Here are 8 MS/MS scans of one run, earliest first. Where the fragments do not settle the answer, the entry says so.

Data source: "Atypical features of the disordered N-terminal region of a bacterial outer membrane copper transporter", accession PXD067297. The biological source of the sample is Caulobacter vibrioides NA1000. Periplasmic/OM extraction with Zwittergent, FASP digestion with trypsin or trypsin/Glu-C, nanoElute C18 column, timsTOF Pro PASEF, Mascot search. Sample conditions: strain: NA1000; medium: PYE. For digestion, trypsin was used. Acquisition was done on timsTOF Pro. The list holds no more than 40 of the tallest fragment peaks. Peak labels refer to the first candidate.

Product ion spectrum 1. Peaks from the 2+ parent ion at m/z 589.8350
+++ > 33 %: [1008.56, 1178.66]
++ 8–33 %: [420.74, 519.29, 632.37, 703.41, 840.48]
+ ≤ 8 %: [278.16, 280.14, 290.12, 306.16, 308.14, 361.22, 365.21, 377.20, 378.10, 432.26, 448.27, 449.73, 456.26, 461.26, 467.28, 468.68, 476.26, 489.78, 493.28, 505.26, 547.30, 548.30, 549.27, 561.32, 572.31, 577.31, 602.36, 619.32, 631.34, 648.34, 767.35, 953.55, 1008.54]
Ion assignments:
y(3) +SVR	361.22
y(4) +A	432.26
y(5) +S	519.29
y(6) +L	632.37
y(7) +A	703.41
y(8) +H	840.48
y(8)++	420.74
y(9)++ +A	456.26
y(10) +P	1008.56
y(11)++ +L	561.32
b(5)	476.26
b(6) +A	547.30
b(8)-H2O++	365.21
precursor	1178.66
internal PAH	306.16
internal PAHALS	577.31
Likeliest peptide: GLPAHALSASVR
ID confidence: 99%
Chemical formula: C51H87N17O15

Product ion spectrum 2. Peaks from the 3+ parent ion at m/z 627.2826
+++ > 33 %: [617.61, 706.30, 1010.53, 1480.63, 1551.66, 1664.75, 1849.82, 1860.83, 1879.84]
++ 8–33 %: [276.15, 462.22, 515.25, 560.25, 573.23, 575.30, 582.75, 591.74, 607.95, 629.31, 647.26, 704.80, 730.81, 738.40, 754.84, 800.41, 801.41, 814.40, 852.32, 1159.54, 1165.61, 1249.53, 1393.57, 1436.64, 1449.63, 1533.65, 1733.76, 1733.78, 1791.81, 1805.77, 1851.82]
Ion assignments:
y(2) +EK	276.15
y(4) +GE	462.22
y(5) +I	575.30
y(7) +PQ	800.41
y(13)	1480.63
y(14) +A	1551.66
y(15) +L	1664.75
b(17)	1733.76
y(11)-NH3++	647.26
y(14)-H2O	1533.65
y(17)-NH3	1805.77
precursor	1879.84
Likeliest peptide: GSALAAVEGRDPQIGEEK with an iron(III) ion in place of three protons (+52.911 Da) (unlocalised)
ID confidence: 40%
Close rivals: another sequence or form, 60%

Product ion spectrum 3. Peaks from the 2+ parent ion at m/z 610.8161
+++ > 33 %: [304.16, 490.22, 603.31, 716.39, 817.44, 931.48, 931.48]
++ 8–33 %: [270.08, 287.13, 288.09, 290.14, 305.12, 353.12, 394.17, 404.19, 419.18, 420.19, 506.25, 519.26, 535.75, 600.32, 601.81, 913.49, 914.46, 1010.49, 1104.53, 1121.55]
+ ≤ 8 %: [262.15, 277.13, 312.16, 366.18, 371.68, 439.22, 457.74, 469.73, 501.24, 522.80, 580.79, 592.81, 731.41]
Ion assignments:
y(2) +ER	304.16
y(3) +D	419.18
y(4) +A	490.22
y(5) +L	603.31
y(6) +L	716.39
y(7) +T	817.44
y(8) +N	931.48
y(9) +W(+3.99)	1121.55
b(3) +VW(+3.99)N	404.19
b(6) +TLL	731.41
y(2)-NH3	287.13
y(8)-H2O	913.49
y(8)-NH3	914.46
y(9)-NH3	1104.53
b(5)-H2O	600.32
a(2)	262.15
precursor-H2O++	601.81
internal W(+3.99)N-CO	277.13
internal W(+3.99)N	305.12
internal W(+3.99)NTL	519.26
Likeliest peptide: VW(+3.99)NTLLADER
ID confidence: 90%
Chemical formula: C53H85N15O18

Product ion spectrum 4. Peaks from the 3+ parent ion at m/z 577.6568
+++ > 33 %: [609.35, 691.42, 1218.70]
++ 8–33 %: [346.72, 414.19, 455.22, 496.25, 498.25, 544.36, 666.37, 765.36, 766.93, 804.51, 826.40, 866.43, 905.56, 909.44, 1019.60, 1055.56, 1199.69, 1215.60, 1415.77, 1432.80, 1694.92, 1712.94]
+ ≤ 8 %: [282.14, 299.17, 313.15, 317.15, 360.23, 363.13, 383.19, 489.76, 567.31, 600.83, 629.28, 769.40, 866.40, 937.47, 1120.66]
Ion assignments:
y(2) +K(+57.02)R	360.23
y(4) +AI	544.36
y(5) +F	691.42
y(6) +L	804.51
y(7) +T	905.56
y(8) +N	1019.60
y(10)++ +PT	609.35
y(11)++ +N	666.37
y(12) +T	1432.80
b(3) +QAV	299.17
b(8)	826.40
y(10)-H2O	1199.69
y(10)-NH3++	600.83
y(12)-NH3	1415.77
b(3)-NH3	282.14
b(4)-NH3	383.19
b(5)-H2O	496.25
b(9)-H2O	909.44
internal TNPT	414.19
Likeliest peptide: QAVTNPTNTLFAIK(+57.02)R
ID confidence: 75%
Close rivals: another sequence or form, 25%

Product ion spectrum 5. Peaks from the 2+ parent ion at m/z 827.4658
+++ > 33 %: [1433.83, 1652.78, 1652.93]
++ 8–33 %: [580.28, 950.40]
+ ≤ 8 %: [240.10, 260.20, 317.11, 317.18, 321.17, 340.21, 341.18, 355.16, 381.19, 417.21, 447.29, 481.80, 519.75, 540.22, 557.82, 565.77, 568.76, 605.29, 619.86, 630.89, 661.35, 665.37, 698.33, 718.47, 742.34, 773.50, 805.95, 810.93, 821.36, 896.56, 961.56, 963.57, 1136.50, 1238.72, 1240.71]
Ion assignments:
y(2) +LK	260.20
y(6)	773.50
y(8) +ST	961.56
y(12)	1433.83
b(4)	417.21
b(5) +Y	580.28
Likeliest peptide: GYPVYLSTK(+57.02)NTILK
ID confidence: 35%
Close rivals: another sequence or form, 65%

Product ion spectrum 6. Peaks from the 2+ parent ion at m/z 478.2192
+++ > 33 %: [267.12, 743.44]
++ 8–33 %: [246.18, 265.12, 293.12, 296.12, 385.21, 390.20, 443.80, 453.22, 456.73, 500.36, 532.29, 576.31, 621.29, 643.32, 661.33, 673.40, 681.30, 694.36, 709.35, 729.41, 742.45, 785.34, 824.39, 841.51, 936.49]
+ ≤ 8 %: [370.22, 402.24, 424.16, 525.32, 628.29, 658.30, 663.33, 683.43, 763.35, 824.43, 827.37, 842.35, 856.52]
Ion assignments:
y(4)	532.29
y(5) +E	661.33
y(6) +Y	824.39
b(3) +MYE	424.16
y(5)-H2O	643.32
a(2)	267.12
internal EFL	390.20
Likeliest peptide: MYEFLD(-18.01)R
ID confidence: 85%
Close rivals: another sequence or form, 15%
Chemical formula: C44H62N10O12S

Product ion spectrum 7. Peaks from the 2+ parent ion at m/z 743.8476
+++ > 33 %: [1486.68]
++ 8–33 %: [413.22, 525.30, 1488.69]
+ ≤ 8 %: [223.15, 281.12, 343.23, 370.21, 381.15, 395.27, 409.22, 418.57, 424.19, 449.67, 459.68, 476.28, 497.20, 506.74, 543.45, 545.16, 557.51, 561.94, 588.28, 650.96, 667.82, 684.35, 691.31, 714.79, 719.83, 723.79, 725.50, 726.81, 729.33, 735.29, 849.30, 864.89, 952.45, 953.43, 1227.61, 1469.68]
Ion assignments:
y(3) +FSR	409.22
y(7)	849.30
b(5)	525.30
y(12)-H2O++	691.31
b(3)-H2O	281.12
precursor	1486.68
Likeliest peptide: SPNIILDDADFSR plus an aluminium ion in place of three protons (+23.958 Da), site not determined
ID confidence: 30%
Close rivals: another sequence or form, 70%

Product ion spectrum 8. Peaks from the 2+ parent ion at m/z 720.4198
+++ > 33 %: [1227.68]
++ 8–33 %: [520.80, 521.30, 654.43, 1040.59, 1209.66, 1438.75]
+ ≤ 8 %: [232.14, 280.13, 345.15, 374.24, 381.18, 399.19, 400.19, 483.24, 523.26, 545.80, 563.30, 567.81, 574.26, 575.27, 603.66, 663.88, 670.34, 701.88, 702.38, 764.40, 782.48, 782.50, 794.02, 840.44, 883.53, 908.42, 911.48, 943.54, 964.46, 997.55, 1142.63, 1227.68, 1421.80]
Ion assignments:
y(2) +GR	232.14
y(6)	654.43
y(7) +Q	782.48
y(8) +T	883.53
y(11) +PGW(+3.99)	1227.68
y(12)++ +V	663.88
y(11)-H2O	1209.66
internal PGW(+3.99)	345.15
internal PGW(+3.99)TQ	574.26
Likeliest peptide: LVPGW(+3.99)TQPIIVGR
ID confidence: 85%
Close rivals: another sequence or form, 15%
Chemical formula: C67H110N18O17